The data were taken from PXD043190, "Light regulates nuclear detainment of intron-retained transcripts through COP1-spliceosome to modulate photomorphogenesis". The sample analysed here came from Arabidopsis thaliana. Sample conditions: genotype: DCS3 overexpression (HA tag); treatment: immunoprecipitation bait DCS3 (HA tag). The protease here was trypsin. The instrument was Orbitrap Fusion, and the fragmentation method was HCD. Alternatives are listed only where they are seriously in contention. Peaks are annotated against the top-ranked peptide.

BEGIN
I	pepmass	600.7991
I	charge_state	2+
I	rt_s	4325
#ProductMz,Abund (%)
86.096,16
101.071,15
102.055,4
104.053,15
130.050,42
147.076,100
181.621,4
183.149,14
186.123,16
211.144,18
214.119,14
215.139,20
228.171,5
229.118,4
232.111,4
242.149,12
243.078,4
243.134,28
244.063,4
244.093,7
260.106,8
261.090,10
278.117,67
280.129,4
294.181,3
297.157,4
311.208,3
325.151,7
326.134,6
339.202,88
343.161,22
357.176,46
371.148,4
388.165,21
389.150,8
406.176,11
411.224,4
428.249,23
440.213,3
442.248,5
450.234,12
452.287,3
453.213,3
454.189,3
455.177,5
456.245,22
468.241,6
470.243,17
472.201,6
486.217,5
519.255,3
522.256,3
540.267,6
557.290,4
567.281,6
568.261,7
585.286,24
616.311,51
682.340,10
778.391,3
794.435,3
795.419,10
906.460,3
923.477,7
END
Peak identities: y1 +Q = 147.076, y2 +M = 278.117, y3 +Q = 406.176, y4 +L = 519.255, y5 +P = 616.311, b2 +LE = 243.134, b3 +N = 357.176, b4 +V = 456.245, b5 +E = 585.286, b6 +P = 682.340, b7 +L = 795.419, b8 +Q = 923.477, y1-NH3 = 130.050, y2-H2O = 260.106, y2-NH3 = 261.090, y3-H2O = 388.165, y3-NH3 = 389.150, b5-H2O = 567.281, b5-NH3 = 568.261, b7-NH3 = 778.391, b8-NH3 = 906.460, a2 = 215.139, a4 = 428.249, a5 = 557.290, internal PL-CO = 183.149, internal NV-CO = 186.123, internal PL = 211.144, internal NV = 214.119, internal VE = 229.118, internal LQ = 242.149, internal EN = 244.093, internal ENV-H2O = 325.151, internal PLQ = 339.202, internal ENV = 343.161, internal NVEP = 440.213, internal PLQM = 470.243, internal ENVE = 472.201, imm L/I = 86.096, imm Q = 101.071, imm E = 102.055, imm M = 104.053
First choice: LENVEPLQMQ (confident, 99%)
Formula: C51H85N13O18S
Precursor error: -1.6 ppm
Backbone bonds with an ion: 8 of 9
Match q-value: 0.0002
Observed mass: 1199.584 Da
Stretches of unproven order: L1-E2